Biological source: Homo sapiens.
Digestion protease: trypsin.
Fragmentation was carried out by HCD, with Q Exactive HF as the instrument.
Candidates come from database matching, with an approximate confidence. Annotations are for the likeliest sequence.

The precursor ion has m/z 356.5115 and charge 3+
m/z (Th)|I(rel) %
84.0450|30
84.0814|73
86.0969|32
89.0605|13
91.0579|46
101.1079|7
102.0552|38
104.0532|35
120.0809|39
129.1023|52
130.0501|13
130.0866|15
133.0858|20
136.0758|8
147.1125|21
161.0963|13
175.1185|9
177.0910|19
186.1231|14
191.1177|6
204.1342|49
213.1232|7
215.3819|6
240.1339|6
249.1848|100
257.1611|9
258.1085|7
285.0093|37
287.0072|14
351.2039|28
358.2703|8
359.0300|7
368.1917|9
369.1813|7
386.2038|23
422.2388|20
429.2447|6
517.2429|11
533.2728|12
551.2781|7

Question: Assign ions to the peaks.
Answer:
immonium E-H2O: 84.05
immonium K-NH3: 84.08
a1+: 101.11
immonium E: 102.06
immonium M: 104.05
b2-H2O++: 120.08
y1-H2O+: 129.10
y1-NH3+: 130.09
y1+: 147.11
y2-H2O+: 186.12
y2+: 204.13
b2-NH3+: 240.13
b2+: 257.16
y3+: 351.20
b3-H2O+: 368.19
b3-NH3+: 369.18
b3+: 386.20
y4+: 422.24
b4+: 517.24
y5-H2O+: 533.27
y5+: 551.28

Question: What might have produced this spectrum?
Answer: {"KQEMEAFGK": "almost certain, 99%"}

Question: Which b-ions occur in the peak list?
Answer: b2, b3 and b4.

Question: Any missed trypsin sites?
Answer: 1 in total, after K1.

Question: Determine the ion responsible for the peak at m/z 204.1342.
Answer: Identity of m/z 204.1342: y2+ - the last 2 residues (GK), charge 1+.

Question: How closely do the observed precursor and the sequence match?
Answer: Computed m/z 356.5112, giving +0.9 ppm error.